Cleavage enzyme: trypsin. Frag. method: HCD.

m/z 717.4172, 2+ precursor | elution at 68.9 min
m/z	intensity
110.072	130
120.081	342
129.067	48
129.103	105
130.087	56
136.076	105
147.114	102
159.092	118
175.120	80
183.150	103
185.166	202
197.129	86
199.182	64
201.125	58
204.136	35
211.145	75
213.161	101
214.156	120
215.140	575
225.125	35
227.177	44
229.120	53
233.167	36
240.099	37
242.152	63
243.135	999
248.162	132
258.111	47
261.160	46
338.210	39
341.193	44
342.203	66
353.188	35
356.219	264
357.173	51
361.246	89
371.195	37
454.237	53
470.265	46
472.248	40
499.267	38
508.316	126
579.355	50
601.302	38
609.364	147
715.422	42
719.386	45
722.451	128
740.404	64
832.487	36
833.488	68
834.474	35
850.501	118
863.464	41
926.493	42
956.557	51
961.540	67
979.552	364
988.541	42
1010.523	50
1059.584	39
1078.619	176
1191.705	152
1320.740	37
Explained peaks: b2 = 243.135, a2 = 215.140, y8 = 979.552, immonium F = 120.081, b3 = 356.219, internal LV-28 = 185.166, y9 = 1078.619, y10 = 1191.705, y5 = 609.364, y2 = 248.162, y6 = 722.451, y4 = 508.316, internal QL-28 = 214.156, y7 = 850.501, y1-18 = 129.103, y1 = 147.114, internal LV = 213.161, y3 = 361.246, y7-17 = 833.488, y8-18 = 961.540, internal ELV = 342.203, internal QL = 242.152, internal VE-28 = 201.125, y1-17 = 130.087, internal VE = 229.120, internal EQ = 258.111, internal LVEQ = 470.265, internal FL = 261.160, b3-18 = 338.210, internal EQL = 371.195, internal EQ-18 = 240.099, y11 = 1320.740, internal FL-28 = 233.167, b2-18 = 225.125
Proposed sequence: IELVEQLTFLTK
Confidence: high
Error: +1.5 ppm
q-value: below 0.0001
Observed mass: 1432.820 Da
Order not fixed by the main ion series: none